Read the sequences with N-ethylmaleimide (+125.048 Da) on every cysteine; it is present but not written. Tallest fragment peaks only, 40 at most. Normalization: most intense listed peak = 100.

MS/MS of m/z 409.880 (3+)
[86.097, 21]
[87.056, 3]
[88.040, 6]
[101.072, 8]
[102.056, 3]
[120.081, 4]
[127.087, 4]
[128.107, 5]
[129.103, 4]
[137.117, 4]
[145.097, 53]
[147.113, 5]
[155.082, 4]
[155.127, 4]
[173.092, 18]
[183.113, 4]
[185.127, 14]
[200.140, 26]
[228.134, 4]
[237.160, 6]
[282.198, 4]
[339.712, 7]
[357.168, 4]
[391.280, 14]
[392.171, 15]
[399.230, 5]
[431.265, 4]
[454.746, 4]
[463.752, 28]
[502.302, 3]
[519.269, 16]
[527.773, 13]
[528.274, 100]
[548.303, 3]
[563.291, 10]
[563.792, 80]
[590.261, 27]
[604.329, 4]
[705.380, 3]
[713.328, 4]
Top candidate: TAEER[Label:13C(6)15N(4)]EAFVR[Label:13C(6)15N(4)]
Chance of being right: 99%
Modifications: a heavy SILAC label on R5 and a heavy SILAC label on R10; Calculated monoisotopic mass: 1226.6158 Da; Intensity explained: 61%; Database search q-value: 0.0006; Source protein: Chaperonin containing TCP1 subunit 6 (CCT6, Q9VXQ5); Position in protein: 254-263
Peaks accounted for: immonium E at 102.06, immonium F at 120.08, a2 at 145.10, b2-H2O at 155.08, b2 at 173.09, y1 at 185.13, y6++ at 399.23, y3 at 431.27, y7-H2O++ at 454.75, y7++ at 463.75, y4 at 502.30, y8-H2O++ at 519.27, y8++ at 528.27, y9++ at 563.79

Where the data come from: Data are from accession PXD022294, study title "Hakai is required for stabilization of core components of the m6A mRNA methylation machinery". Material from Drosophila melanogaster was analysed. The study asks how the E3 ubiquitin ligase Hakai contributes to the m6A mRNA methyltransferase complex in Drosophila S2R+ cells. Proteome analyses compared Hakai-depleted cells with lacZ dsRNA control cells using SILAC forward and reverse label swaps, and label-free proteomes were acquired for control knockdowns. The protein sample was treated with trypsin for digestion. Acquired on Q Exactive Plus with HCD.